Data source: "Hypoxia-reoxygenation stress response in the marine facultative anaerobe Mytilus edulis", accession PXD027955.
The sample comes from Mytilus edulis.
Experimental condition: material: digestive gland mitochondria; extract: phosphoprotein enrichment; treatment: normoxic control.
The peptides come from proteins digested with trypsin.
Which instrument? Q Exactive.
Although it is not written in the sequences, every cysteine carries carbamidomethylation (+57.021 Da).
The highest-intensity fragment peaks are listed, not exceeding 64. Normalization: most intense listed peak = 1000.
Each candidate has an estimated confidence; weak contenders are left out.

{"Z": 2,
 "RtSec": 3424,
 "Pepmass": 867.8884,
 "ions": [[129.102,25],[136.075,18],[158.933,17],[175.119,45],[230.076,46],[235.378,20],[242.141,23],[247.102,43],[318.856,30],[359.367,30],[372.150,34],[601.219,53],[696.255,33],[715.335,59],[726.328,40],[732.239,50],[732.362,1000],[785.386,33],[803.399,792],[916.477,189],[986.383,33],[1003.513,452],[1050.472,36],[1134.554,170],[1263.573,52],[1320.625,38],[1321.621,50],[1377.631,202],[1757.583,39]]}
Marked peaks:
ion	m/z
y1+	175.119
b3+	230.076
int. QGGE	372.150
b7+	601.219
y8-NH3+	715.335
y8+	732.362
y9-H2O+	785.386
y9+	803.399
y10+	916.477
b11-NH3+	986.383
y11+	1003.513
y12+	1134.554
y14+	1320.625
y14+ isotope	1321.621
y15+	1377.631
Top hit: DGGQGGEMSIAPGSASSAR, 99%
Modified residues: none
Elemental formula: C67H111N23O29S
Precursor error: -0.9 ppm
Intensity explained: 88%
Bonds covered: 9 of 18
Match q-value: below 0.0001
Observed mass: 1733.762 Da